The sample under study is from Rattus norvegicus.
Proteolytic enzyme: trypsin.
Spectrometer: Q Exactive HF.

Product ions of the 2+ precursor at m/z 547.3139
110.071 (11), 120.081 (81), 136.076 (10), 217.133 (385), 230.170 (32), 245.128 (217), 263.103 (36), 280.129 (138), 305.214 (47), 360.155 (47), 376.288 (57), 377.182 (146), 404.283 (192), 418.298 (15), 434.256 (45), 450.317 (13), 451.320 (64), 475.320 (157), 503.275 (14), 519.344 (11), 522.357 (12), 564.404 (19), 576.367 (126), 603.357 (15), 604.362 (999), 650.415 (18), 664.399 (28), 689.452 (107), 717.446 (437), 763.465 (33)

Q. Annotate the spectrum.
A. 280.129: y2; 377.182: y3; 404.283: b1; 475.320: b2; 604.362: b3; 717.446: b4; 263.103: y2-NH3; 360.155: y3-NH3; 376.288: a1; 576.367: a3; 689.452: a4; 217.133: internal-PF-CO; 245.128: internal-PF; 120.081: imm F; 305.214: intact tag

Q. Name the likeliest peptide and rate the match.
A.
1. [TMTpro]-VAEIPFN - 0.95

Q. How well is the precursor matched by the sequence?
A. The computed m/z is 547.3143; the error is therefore -0.7 ppm.

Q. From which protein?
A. Potassium-transporting ATPase alpha chain 2 (Atp12a, P54708), residues 489 to 495 (shared; other genes: 4).

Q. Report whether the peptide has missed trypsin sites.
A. Zero missed sites.